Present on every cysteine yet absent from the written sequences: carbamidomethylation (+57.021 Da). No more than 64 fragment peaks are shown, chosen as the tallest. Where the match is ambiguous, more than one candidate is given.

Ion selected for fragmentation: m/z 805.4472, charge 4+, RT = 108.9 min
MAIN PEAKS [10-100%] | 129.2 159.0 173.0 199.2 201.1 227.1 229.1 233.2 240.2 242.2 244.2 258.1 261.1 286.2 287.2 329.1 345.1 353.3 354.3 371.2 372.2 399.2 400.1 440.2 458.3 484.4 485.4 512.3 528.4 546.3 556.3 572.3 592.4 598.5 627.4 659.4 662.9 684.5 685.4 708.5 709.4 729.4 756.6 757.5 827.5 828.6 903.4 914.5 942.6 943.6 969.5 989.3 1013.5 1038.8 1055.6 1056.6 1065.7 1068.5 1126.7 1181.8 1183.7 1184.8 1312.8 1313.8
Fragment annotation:
| m/z | ion |
|---|---|
| 244.2 | y(2) +PK |
| 485.4 | y(4) +LK |
| 598.5 | y(5) +I |
| 685.4 | y(6) +S |
| 827.5 | y(8) +AA |
| 942.6 | y(9) +D |
| 1055.6 | y(10) +I |
| 1126.7 | y(11) +A |
| 1183.7 | y(12) +G |
| 592.4 | y(12)++ |
| 1312.8 | y(13) +E |
| 903.4 | y(27)+++ |
| 173.0 | b(2) +GD |
| 286.2 | b(3) +I |
| 399.2 | b(4) +I |
| 512.3 | b(5) +L |
| 659.4 | b(6) +F |
| 684.5 | b(12)++ |
| 227.1 | y(2)-NH3 |
| 354.3 | y(3)-H2O |
| 258.1 | a(3) |
| 371.2 | a(4) |
| 484.4 | a(5) |
| 528.4 | y(10)++ or y(17)+++ |
| 756.6 | y(7) or y(16)++ |
| 400.1 | b(4) isotope |
| 828.6 | y(8) isotope |
| 943.6 | y(9) isotope |
| 1056.6 | y(10) isotope |
| 1184.8 | y(12) isotope |
| 1313.8 | y(13) isotope |
Possible peptides:
* GDIILFIDELHTLVGAGAAEGAIDAASILKPK (prob. 99%)
Modified residues: none; Precursor error: -0.0 ppm; Protein match: ATP-dependent Clp protease ATP-binding subunit ClpC1 (clpC1, A0R574); Location: 280-311; Protein's organism: Mycolicibacterium smegmatis; Measured neutral mass: 3217.760 Da; Order not fixed by the main ion series: G1-D2, I7-T12, L13-A19, L29-K30, P31-K32

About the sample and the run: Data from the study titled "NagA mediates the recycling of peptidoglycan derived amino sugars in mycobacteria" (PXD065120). Species sampled: Mycolicibacterium smegmatis. Sample details: material: whole cells; medium: Middlebrook 7H9; time: mid-exponential phase (OD600 0.8); genotype: wild type. Proteolytic enzyme: trypsin. Mass spectrometer used: Orbitrap Fusion. MS2 resolution: low (0.5 m/z tolerance).